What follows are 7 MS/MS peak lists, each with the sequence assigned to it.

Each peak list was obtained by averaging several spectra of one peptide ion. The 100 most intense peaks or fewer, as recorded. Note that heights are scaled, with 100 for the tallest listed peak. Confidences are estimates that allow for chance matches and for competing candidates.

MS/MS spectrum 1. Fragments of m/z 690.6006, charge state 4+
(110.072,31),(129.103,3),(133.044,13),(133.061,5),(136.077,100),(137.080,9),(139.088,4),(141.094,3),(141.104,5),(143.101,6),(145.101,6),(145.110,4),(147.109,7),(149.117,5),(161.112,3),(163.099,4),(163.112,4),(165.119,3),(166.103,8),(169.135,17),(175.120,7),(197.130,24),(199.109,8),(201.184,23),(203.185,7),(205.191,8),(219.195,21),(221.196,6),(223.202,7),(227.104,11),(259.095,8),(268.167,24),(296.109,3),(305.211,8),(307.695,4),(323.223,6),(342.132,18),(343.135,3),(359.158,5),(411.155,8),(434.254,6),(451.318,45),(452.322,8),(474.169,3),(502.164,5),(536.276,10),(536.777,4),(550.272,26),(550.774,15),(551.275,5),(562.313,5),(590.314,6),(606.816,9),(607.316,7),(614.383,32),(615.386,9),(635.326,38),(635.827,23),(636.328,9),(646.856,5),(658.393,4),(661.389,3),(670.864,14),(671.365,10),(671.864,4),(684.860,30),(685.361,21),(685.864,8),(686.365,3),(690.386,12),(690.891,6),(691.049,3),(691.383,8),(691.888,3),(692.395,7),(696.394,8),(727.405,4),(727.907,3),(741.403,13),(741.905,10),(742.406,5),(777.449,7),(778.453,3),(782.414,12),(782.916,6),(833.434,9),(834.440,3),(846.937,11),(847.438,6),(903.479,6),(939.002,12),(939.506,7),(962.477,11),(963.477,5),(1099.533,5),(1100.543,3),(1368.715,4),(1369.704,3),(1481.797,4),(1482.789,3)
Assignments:
immonium Y	136.08
y1	451.32
b9²⁺	635.33
y2	614.38
immonium H	110.07
b10²⁺	684.86
b7²⁺	550.27
b9²⁺ M+1	635.83
b10²⁺ M+1	685.36
internal PED	342.13
b7²⁺ M+1	550.77
b11²⁺	741.40
immonium C(cam)	133.04
b6	962.48
internal PE	227.10
b11²⁺ M+1	741.91
b5	833.43
b8²⁺	606.82
y2 M+1	615.39
immonium Y M+1	137.08
b9²⁺ M+2	636.33
b10²⁺ M+2	685.86
whole tag	305.21
internal PE-CO	199.11
y1 M+1	452.32
y3	777.45
b8²⁺ M+1	607.32
b1	434.25
b7²⁺ M+2	551.28
b2	562.31
b6 M+1	963.48
b11²⁺ M+2	742.41
b7	1099.53
internal PEDC[+57.0215]	502.16
b11	1481.80
b10	1368.72
y2²⁺	307.70
b3	661.39
b5 M+1	834.44
y3 M+1	778.45
b11 M+1	1482.79
b7 M+1	1100.54
internal PED M+1	343.14
b10 M+1	1369.70
b10²⁺ M+3	686.37
Best match: [+304.2054]-EQVGDEHIGVIPEDC[+57.0215]YYK[+304.2054]
Confidence in the match: 99%
Calculated monoisotopic mass: 2758.3734 Da
Order not fixed by the main ion series: G4-D5, P12-C15

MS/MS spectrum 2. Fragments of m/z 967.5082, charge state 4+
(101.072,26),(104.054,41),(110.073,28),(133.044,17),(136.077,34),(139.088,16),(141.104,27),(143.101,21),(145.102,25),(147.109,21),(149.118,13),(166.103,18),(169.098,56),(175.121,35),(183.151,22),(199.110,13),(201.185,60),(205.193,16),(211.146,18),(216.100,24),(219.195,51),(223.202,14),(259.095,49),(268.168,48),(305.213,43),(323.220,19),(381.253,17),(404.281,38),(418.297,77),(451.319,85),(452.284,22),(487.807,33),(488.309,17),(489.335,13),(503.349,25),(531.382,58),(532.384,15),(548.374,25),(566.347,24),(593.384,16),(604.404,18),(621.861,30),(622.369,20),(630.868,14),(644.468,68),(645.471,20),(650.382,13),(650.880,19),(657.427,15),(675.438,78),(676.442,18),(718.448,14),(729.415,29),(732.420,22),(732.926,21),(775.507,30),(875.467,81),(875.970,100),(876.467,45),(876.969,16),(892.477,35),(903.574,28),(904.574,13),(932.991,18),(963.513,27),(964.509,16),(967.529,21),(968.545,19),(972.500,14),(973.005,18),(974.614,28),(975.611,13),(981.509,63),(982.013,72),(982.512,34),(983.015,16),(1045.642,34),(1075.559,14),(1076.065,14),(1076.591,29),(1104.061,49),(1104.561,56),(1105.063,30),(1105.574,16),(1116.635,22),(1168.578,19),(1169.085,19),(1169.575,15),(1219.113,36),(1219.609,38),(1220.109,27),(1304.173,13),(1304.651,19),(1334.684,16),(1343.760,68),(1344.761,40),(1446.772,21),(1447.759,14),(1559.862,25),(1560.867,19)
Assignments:
y15²⁺ M+1	875.97
y15²⁺	875.47
b1	418.30
y17²⁺ M+1	982.01
b3	644.47
y17²⁺	981.51
b2	531.38
y20²⁺ M+1	1104.56
y20²⁺	1104.06
y15²⁺ M+2	876.47
whole tag	305.21
immonium M	104.05
y22²⁺ M+1	1219.61
y22²⁺	1219.11
y1	175.12
immonium Y	136.08
y17²⁺ M+2	982.51
b7	1045.64
y20²⁺ M+2	1105.06
b4	775.51
b6	974.61
b5	903.57
y22²⁺ M+2	1220.11
immonium Q	101.07
y12²⁺	732.42
y12²⁺ M+1	732.93
y12-NH3	1446.77
p⁴⁺	967.53
b3 M+1	645.47
y21²⁺ M+1	1169.09
y11²⁺	650.88
y21²⁺	1168.58
y17-H2O²⁺ M+1	973.01
y16²⁺	932.99
y15²⁺ M+3	876.97
y17²⁺ M+3	983.02
y20²⁺ M+3	1105.57
y10²⁺	593.38
b2 M+1	532.38
y21²⁺ M+2	1169.58
y17-H2O²⁺	972.50
y19²⁺	1075.56
y19²⁺ M+1	1076.07
y12-NH3 M+1	1447.76
y24²⁺	1304.17
b5 M+1	904.57
b6 M+1	975.61
Best match: [+304.2054]-IILMQAANTGLTEGSTPN[+0.9840]GNDYDRDIVIISTLR
Confidence in the match: 95%
Calculated monoisotopic mass: 3866.0038 Da
Order not fixed by the main ion series: N8-T9, G10-L11, S15-T16, G19-D21, R24-L32

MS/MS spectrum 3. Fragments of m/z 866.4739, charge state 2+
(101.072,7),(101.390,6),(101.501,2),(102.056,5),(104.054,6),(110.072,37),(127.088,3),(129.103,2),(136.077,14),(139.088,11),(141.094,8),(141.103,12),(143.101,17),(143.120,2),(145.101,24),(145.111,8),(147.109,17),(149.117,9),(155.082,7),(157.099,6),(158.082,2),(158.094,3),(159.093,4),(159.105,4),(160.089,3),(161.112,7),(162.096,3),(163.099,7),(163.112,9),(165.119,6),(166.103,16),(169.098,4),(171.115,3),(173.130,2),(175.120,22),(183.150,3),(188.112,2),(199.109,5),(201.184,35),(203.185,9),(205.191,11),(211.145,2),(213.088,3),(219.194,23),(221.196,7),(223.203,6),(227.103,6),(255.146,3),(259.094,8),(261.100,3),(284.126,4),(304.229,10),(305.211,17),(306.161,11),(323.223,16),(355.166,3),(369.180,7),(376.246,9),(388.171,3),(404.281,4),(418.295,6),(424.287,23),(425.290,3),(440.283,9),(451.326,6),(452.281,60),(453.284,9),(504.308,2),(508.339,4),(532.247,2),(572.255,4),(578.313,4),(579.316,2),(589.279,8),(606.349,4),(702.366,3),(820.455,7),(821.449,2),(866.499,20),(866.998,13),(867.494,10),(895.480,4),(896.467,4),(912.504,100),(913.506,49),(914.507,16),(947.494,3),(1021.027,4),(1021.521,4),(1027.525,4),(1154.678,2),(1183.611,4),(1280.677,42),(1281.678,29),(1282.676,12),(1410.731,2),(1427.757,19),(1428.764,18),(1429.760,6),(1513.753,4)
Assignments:
y8	912.50
b1	452.28
y8 M+1	913.51
y12	1280.68
y12 M+1	1281.68
a1	424.29
y1	175.12
whole tag	305.21
y8 M+2	914.51
y12 M+2	1282.68
y2	306.16
b1 M+1	453.28
y5	589.28
internal PGVD	369.18
b5	820.46
immonium M	104.05
immonium E	102.06
y11	1183.61
y9	1027.53
y8-NH3	895.48
internal GPE	284.13
y5-NH3	572.26
b3	606.35
a1 M+1	425.29
y1-NH3	158.09
y6	702.37
y4	532.25
b5 M+1	821.45
internal PGVDPL	579.32
Best match: [+304.2054]-FPGVDPLLGPEMR
Confidence in the match: 99%
Calculated monoisotopic mass: 1730.9332 Da
Order not fixed by the main ion series: P6-L7, P10-E11

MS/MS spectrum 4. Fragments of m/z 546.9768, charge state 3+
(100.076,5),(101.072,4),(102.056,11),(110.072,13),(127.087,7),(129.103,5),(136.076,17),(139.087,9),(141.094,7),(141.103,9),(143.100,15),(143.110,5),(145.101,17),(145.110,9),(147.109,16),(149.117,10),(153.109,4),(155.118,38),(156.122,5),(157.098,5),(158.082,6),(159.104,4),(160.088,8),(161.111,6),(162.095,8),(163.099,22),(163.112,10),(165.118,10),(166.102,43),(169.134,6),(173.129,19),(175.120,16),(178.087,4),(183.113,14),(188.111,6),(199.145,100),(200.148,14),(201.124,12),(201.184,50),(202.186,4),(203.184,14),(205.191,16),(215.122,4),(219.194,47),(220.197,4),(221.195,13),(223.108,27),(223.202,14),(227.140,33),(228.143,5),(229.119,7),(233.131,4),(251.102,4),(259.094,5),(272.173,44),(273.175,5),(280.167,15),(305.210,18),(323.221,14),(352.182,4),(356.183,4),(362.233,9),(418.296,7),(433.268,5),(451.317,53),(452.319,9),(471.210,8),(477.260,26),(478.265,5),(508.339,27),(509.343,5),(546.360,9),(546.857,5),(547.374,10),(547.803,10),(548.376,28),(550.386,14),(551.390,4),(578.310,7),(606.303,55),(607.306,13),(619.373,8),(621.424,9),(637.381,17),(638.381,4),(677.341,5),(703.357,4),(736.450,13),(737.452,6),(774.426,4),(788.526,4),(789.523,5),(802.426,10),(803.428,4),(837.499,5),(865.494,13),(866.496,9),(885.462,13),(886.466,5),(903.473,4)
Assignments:
b3	606.30
y1	451.32
y2	508.34
b2	477.26
whole tag	305.21
y3	637.38
b6-H2O	885.46
y4	736.45
b3 M+1	607.31
immonium E	102.06
b5	802.43
y1 M+1	452.32
b1	362.23
y3-H2O	619.37
a3	578.31
y4 M+1	737.45
b2 M+1	478.27
y2 M+1	509.34
b6-H2O M+1	886.47
y5	837.50
b4	703.36
a5	774.43
b6	903.47
y3 M+1	638.38
b5 M+1	803.43
Best match: [+304.2054]-GDEPVTVEGK[+304.2054]
Confidence in the match: 99%
Calculated monoisotopic mass: 1637.9086 Da
Order not fixed by the main ion series: none

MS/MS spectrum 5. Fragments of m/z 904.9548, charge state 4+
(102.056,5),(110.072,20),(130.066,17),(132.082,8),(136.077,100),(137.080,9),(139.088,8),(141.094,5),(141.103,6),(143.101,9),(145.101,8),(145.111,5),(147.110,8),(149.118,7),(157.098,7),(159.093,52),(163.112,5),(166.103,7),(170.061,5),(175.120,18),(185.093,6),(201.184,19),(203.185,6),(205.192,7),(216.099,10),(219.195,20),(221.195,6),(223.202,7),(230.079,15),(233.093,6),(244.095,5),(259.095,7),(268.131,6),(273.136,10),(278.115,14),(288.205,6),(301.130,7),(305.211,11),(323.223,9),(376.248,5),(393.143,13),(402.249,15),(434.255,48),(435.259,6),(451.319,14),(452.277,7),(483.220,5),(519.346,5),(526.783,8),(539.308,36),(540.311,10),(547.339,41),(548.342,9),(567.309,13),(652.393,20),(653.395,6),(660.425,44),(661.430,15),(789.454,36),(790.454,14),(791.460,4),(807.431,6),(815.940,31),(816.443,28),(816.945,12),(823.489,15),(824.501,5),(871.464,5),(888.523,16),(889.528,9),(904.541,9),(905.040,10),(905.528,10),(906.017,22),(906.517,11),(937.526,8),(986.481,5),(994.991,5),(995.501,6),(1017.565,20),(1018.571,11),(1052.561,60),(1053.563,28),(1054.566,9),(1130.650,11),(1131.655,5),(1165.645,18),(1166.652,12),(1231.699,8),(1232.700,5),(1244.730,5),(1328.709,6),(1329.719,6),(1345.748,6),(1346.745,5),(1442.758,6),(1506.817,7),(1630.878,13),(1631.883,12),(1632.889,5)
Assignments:
immonium Y	136.08
b6	1052.56
immonium W	159.09
b1	434.26
b3	660.43
b2	547.34
y4	539.31
y6	789.45
y14²⁺	815.94
b6 M+1	1053.56
y14²⁺ M+1	816.44
y5	652.39
y8	1017.57
immonium H	110.07
b7	1165.65
y1	175.12
y7	888.52
internal ND	230.08
b4	823.49
y3	402.25
b3 M+1	661.43
internal YN	278.12
y6 M+1	790.45
internal YND	393.14
y14	1630.88
b7 M+1	1166.65
y14²⁺ M+2	816.95
y14 M+1	1631.88
whole tag	305.21
y8 M+1	1018.57
y9	1130.65
internal NW-CO	273.14
internal TN	216.10
y4 M+1	540.31
immonium Y M+1	137.08
y7 M+1	889.53
b2 M+1	548.34
b6 M+2	1054.57
b5	937.53
y10	1231.70
internal NW	301.13
internal PS-CO	157.10
b1 M+1	435.26
y11	1345.75
b8	1328.71
y5 M+1	653.40
y14-NH3²⁺	807.43
internal PS	185.09
y17²⁺ M+1	995.50
b8 M+1	1329.72
y2	288.21
b9	1442.76
internal NE	244.10
a2	519.35
y17²⁺	994.99
y9 M+1	1131.66
y11 M+1	1346.75
y10 M+1	1232.70
y24³⁺	986.48
y14 M+2	1632.89
b4 M+1	824.50
immonium E	102.06
y6 M+2	791.46
Best match: [+304.2054]-EILYNDIYNWDNEPSTNTLEVHIHNLR
Confidence in the match: 99%
Calculated monoisotopic mass: 3615.7901 Da
Order not fixed by the main ion series: D11-E13, P14-T16

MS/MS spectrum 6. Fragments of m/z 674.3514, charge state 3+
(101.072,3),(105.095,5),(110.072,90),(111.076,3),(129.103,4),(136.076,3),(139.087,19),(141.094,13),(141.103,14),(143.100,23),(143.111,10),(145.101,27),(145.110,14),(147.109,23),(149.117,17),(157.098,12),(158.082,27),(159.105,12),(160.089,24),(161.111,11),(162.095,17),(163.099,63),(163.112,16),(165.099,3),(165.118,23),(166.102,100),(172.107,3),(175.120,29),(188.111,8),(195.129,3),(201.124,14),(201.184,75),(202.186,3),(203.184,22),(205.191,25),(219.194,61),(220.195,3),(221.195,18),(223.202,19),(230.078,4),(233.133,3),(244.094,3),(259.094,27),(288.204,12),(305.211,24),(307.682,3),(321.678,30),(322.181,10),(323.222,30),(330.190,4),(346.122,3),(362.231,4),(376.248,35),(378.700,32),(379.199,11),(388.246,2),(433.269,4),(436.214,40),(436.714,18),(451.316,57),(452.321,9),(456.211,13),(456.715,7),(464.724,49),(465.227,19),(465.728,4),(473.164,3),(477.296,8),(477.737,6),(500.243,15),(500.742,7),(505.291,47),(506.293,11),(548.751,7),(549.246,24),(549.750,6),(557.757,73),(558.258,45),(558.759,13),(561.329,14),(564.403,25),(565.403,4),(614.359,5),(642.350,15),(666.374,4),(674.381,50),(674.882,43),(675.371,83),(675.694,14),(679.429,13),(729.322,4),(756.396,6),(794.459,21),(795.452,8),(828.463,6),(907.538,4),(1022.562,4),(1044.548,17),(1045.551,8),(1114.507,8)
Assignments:
immonium H	110.07
b8²⁺	557.76
y1	451.32
b6²⁺	464.72
b2	505.29
b8²⁺ M+1	558.26
b5²⁺	436.21
b1	376.25
b4²⁺	378.70
b3²⁺	321.68
y2	564.40
b8-NH3²⁺	549.25
whole tag	305.21
y4	794.46
b6²⁺ M+1	465.23
b5²⁺ M+1	436.71
b3	642.35
b7²⁺	500.24
b6-NH3²⁺	456.21
b8²⁺ M+2	558.76
y3	679.43
b4²⁺ M+1	379.20
b2 M+1	506.29
b3²⁺ M+1	322.18
y1 M+1	452.32
b8	1114.51
y4 M+1	795.45
a2	477.30
b8-H2O²⁺	548.75
b7²⁺ M+1	500.74
b6-NH3²⁺ M+1	456.72
b4	756.40
b8-NH3²⁺ M+1	549.75
a3	614.36
b11²⁺	729.32
y6	1022.56
y2 M+1	565.40
b6²⁺ M+2	465.73
y5	907.54
internal DGA	244.09
immonium H M+1	111.08
Best match: [+304.2054]-AEHNDGADIDDLK[+304.2054]
Confidence in the match: 99%
Calculated monoisotopic mass: 2020.0323 Da
Order not fixed by the main ion series: none

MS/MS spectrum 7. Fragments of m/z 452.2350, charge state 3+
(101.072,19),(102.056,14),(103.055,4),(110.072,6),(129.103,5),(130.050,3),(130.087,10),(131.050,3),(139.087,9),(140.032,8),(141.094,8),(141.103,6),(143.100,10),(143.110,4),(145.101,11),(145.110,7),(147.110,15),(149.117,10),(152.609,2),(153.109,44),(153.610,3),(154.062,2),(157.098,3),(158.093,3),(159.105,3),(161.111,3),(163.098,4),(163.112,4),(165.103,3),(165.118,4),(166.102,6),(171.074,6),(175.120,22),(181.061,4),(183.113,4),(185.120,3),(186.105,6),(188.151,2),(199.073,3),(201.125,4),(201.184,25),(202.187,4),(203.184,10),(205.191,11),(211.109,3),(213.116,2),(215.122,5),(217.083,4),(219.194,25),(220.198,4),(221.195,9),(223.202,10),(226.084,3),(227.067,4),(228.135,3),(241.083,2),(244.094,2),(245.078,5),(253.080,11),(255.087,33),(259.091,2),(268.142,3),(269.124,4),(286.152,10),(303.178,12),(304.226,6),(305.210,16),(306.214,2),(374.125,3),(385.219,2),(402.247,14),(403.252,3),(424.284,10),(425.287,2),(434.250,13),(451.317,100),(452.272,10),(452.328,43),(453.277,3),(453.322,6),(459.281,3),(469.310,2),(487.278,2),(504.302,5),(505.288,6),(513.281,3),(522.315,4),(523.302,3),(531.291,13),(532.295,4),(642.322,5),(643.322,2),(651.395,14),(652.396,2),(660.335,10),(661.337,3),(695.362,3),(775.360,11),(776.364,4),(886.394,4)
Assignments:
y1	175.12
immonium Q	101.07
whole tag	305.21
immonium E	102.06
y3	402.25
y4	531.29
y2	303.18
y6	775.36
y2-NH3	286.15
a1	424.28
y5	660.34
y5-H2O	642.32
y6 M+1	776.36
y7-NH3	886.39
y4 M+1	532.30
y1-NH3	158.09
y4-H2O	513.28
y3 M+1	403.25
b3	695.36
y5 M+1	661.34
a1 M+1	425.29
y3-NH3	385.22
y5-H2O M+1	643.32
whole tag M+1	306.21
Best match: [+304.2054]-FQDEEVQR
Confidence in the match: 99%
Calculated monoisotopic mass: 1353.6831 Da
Order not fixed by the main ion series: F1-Q2

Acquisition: The sample derives from Escherichia coli. Fragment ions were generated by HCD.